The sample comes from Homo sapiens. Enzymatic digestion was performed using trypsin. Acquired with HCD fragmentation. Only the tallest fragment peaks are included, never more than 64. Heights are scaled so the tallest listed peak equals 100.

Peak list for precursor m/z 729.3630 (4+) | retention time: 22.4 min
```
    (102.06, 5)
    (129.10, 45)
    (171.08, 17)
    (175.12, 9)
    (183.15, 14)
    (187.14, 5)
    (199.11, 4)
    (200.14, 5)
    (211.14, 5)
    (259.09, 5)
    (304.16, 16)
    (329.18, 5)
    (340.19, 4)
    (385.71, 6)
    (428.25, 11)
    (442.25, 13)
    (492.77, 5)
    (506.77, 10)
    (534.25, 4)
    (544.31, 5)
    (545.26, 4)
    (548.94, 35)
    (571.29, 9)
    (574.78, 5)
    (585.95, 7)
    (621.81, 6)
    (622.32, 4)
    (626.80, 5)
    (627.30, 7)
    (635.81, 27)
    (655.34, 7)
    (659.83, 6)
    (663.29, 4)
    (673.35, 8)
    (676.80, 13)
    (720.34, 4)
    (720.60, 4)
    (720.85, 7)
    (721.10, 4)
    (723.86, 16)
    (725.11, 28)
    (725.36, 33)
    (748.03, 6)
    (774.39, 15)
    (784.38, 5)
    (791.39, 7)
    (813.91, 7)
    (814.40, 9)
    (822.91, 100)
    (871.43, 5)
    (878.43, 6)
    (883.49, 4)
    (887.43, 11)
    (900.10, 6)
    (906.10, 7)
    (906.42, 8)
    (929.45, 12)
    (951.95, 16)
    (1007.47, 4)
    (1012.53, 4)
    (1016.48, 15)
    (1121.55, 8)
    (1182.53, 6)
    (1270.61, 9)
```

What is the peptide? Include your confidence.
  KAESKEPIEEEPTGAGLNKDKETEER, high, 99%

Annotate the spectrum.
102.06 immonium E, 175.12 y1, 183.15 PI-CO internal, 199.11 PT internal, 200.14 b2, 211.14 PI internal, 259.09 EE internal, 304.16 y2, 329.18 b3, 340.19 EPI internal, 385.71 b7 2+, 442.25 b8 2+, 506.77 b9 2+, 534.25 y4, 544.31 b5, 548.94 y15 3+, 571.29 b10 2+, 574.78 y9 2+, 622.32 y10-H2O 2+, 626.80 b11-H2O 2+, 627.30 b11-NH3 2+, 635.81 b11 2+, 655.34 b6-H2O, 659.83 y11 2+, 663.29 y5, 673.35 b6, 723.86 y13 2+, 725.11 precursor-NH3 4+, 725.36 precursor-NH3 4+ iso1, 748.03 y20 3+, 774.39 y14 2+, 791.39 y6, 813.91 y15-H2O 2+, 814.40 y15-NH3 2+, 822.91 y15 2+, 878.43 y16-H2O 2+, 883.49 b8, 887.43 y16 2+, 906.42 y7, 929.45 y25 3+, 951.95 y17 2+, 1007.47 y18-H2O 2+, 1012.53 b9, 1016.48 y18 2+, 1121.55 y20 2+, 1270.61 b11

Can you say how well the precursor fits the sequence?
The deviation from the calculated m/z of 729.3624 is +0.9 ppm.

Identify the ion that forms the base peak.
Peak m/z 822.91 -> y15 2+: the last 15 residues (PTGAGLNKDKETEER), charge 2+.

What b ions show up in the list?
b2, b3, b5, b6, b7, b8, b9, b10 and b11.

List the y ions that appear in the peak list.
y1, y2, y4, y5, y6, y7, y9, y11, y13, y14, y15, y16, y17, y18, y20 and y25.